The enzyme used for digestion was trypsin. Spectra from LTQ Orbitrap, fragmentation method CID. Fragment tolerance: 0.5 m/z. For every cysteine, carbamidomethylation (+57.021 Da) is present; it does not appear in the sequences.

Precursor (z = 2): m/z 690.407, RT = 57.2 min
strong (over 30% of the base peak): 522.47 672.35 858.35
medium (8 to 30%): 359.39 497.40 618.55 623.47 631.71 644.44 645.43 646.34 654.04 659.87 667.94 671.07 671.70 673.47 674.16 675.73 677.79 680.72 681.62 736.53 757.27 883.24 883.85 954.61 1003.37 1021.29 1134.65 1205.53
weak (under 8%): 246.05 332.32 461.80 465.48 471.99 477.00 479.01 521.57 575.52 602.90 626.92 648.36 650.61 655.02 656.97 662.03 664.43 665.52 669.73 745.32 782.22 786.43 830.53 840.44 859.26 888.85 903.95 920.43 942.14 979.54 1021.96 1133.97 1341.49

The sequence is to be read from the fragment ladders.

Precursor neutral mass is 1378.799 Da (m/z 690.407, charge state 2+).

y series, reading in from the C-terminus, initial value water plus a proton (19.018):
y2 246.05: +227.03 = maybe A + R, or K/Q + V, or L/I + N; order not shown
y3 359.39: +113.34 = L/I
y4 522.47: +163.08 = Y
y5 623.47: +101.00 = T
y6 736.53: +113.06 = L/I
y8 954.61: +218.08 = maybe A + F, or A + M(+15.99), or M + S; order not shown
Going from the last y ion to the whole peptide (MH+): 425.20 = residues left unassigned

With a proton (1.007) as the starting point, the b ladder from the N-terminus reads:
b 497.40: +496.39 = residues left unassigned
b 644.44: +147.04 = F
b 858.35: +213.91 = maybe D + V, or L/I + T; order not shown
b 1134.65: +276.30 = maybe E + F, or E + M(+15.99), or L/I + Y; order not shown
b 1205.53: +70.88 = A
Subtracting water and the last b ion from MH+: 156.27 = R

Between the cleavages of b 497.40 and y 954.61, by the precursor mass: 71.20 = A

Putting the steps together: [425.20 Da]AFLTYLAR. This is not a full sequence. Mass does not tell L from I, so L stands for either.

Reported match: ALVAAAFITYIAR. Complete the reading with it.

425.20: ALVAA, 425.264 by calculation
The peptide's calculated mass is 1378.797 Da.

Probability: 99%
Peaks accounted for: 246.05 -> y2, 359.39 -> y3, 497.40 -> b6, 522.47 -> y4, 623.47 -> y5, 644.44 -> b7, 736.53 -> y6, 830.53 -> a9, 840.44 -> b9-H2O, 858.35 -> b9, 859.26 -> b9 M+1, 954.61 -> y8, 1134.65 -> b11, 1205.53 -> b12